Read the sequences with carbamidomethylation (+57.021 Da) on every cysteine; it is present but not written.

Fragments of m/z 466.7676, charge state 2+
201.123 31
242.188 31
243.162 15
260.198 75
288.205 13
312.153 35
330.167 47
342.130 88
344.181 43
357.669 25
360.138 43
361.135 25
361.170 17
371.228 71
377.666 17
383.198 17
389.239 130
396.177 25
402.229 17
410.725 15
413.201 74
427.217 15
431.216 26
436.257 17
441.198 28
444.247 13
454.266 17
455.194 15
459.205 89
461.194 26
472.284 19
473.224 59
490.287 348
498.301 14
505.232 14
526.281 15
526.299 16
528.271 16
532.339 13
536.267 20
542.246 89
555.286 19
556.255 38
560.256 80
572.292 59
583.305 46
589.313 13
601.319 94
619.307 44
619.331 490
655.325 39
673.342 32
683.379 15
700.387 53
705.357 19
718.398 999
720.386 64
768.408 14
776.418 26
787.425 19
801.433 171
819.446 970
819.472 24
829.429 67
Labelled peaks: 260.198 = y2+ +LK, 389.239 = y3+ +E, 490.287 = y4+ +T, 619.331 = y5+ +E, 718.398 = y6+ +V, 819.446 = y7+ +T, 673.342 = b6+, 242.188 = y2-H2O+, 371.228 = y3-H2O+, 601.319 = y5-H2O+, 700.387 = y6-H2O+, 801.433 = y7-H2O+, 655.325 = b6-H2O+, 768.408 = b7-H2O+, 201.123 = internal TV, 312.153 = internal TVE-H2O, 330.167 = internal TVE, 342.130 = internal ETE-H2O, 344.181 = internal TEL, 360.138 = internal ETE, 431.216 = internal TVET, 459.205 = internal VETE, 473.224 = internal ETEL
Likeliest peptide: ITVETELK (99%)
Calculated mass: 931.5226 Da | Error: -2.1 ppm | Intensity explained: 78% | Source protein: Outer membrane protein assembly factor BamA (bamA, A0A0H3C9L0) | Position in protein: 286-293 | Organism: Caulobacter vibrioides | Order not shown by the fragments: L7-K8

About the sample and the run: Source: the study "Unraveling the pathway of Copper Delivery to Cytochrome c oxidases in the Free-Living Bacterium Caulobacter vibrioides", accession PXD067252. Origin (species): Caulobacter vibrioides NA1000. The sample: strain: NA1000; material: whole cells. Proteins were proteolysed with trypsin. The instrument in this experiment was timsTOF Pro.